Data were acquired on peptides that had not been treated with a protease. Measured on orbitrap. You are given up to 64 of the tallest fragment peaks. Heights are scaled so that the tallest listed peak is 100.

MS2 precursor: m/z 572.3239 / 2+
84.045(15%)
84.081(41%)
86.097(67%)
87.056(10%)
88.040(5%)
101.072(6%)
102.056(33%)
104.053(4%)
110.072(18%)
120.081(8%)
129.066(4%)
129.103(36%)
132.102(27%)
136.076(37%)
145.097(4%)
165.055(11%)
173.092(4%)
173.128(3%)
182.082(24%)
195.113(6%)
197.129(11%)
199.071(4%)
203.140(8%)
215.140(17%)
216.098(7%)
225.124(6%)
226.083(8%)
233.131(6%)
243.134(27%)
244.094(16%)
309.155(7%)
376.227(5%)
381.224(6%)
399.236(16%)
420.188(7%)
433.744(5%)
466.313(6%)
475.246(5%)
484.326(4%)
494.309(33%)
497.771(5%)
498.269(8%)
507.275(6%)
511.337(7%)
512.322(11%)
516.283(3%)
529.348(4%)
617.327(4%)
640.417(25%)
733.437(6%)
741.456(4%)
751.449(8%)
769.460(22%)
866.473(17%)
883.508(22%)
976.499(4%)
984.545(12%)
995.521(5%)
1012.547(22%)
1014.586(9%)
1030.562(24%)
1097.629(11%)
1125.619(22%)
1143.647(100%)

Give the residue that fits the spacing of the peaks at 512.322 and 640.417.
The separation is 128.095, consistent with lysine (K) at residue mass 128.095.

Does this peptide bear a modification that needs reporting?
The answer is no.

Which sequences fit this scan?
ELRIKENEL (0.99)

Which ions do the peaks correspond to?
| m/z | ion |
|---|---|
| 1143.647 | parent |
| 86.097 | L/I immonium |
| 84.081 | K-NH3 immonium |
| 102.056 | a1 |
| 494.309 | b4-H2O |
| 132.102 | y1 |
| 243.134 | b2 |
| 640.417 | b5 |
| 1012.547 | b8 |
| 769.460 | b6 |
| 883.508 | b7 |
| 215.140 | a2 |
| 866.473 | b7-NH3 |
| 244.094 | internal EN |
| 399.236 | b3 |
| 84.045 | E-H2O immonium |
| 512.322 | b4 |
| 87.056 | N immonium |
| 751.449 | b6-H2O |
| 226.083 | internal EN-H2O |
| 216.098 | internal EN-CO |
| 225.124 | b2-H2O |
| 381.224 | b3-H2O |
| 433.744 | b7-NH3++ |
| 995.521 | b8-NH3 |
| 497.771 | b8-H2O++ |
| 376.227 | b6-H2O++ |
| 484.326 | a4 |

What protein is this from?
Structural maintenance of chromosomes protein 2 (SMC2, O95347), residues 687 to 695.

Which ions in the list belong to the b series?
b2, b3, b4, b5, b6, b7 and b8.

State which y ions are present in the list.
y1.